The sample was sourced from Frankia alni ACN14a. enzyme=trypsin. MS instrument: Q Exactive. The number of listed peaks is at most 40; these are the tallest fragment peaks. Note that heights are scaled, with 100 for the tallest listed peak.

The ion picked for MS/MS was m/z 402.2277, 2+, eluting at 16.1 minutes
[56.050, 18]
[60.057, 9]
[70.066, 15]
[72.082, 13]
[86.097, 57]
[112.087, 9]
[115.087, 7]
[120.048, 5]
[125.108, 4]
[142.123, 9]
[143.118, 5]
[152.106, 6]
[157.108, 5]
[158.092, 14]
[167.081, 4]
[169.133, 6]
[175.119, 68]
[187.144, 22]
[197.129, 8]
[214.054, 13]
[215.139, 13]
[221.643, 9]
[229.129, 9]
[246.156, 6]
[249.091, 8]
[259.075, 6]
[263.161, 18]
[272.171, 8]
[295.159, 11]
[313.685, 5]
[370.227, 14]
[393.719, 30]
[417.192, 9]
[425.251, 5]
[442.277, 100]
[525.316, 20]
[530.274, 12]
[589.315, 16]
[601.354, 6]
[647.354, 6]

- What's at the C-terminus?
  R = arginine.

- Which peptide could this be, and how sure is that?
  LTM[Oxidation]PVAR
Chance of being right: 98%
Alternatives: -

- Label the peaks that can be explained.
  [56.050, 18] [?]
[60.057, 9] [?]
[70.066, 15] [immonium P]
[72.082, 13] [immonium V]
[86.097, 57] [immonium L/I]
[112.087, 9] [immonium R-NH3]
[115.087, 7] [?]
[120.048, 5] [?]
[125.108, 4] [?]
[142.123, 9] [?]
[143.118, 5] [?]
[152.106, 6] [?]
[157.108, 5] [y1-H2O+]
[158.092, 14] [y1-NH3+]
[167.081, 4] [?]
[169.133, 6] [?]
[175.119, 68] [y1+]
[187.144, 22] [a2+]
[197.129, 8] [b2-H2O+]
[214.054, 13] [?]
[215.139, 13] [b2+]
[221.643, 9] [y4++]
[229.129, 9] [y2-NH3+]
[246.156, 6] [y2+]
[249.091, 8] [int TM[Oxidation]]
[259.075, 6] [?]
[263.161, 18] [y5-CH4SO++]
[272.171, 8] [?]
[295.159, 11] [y5++]
[313.685, 5] [?]
[370.227, 14] [p-CH4SO++]
[393.719, 30] [?]
[417.192, 9] [?]
[425.251, 5] [y4-NH3+]
[442.277, 100] [y4+]
[525.316, 20] [y5-CH4SO+]
[530.274, 12] [?]
[589.315, 16] [y5+]
[601.354, 6] [?]
[647.354, 6] [?]

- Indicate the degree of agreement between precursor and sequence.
  The calculated m/z equals 402.2258; accordingly, the error equals +4.6 ppm.

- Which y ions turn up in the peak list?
  y1, y2, y4 and y5.

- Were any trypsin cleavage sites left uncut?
  None.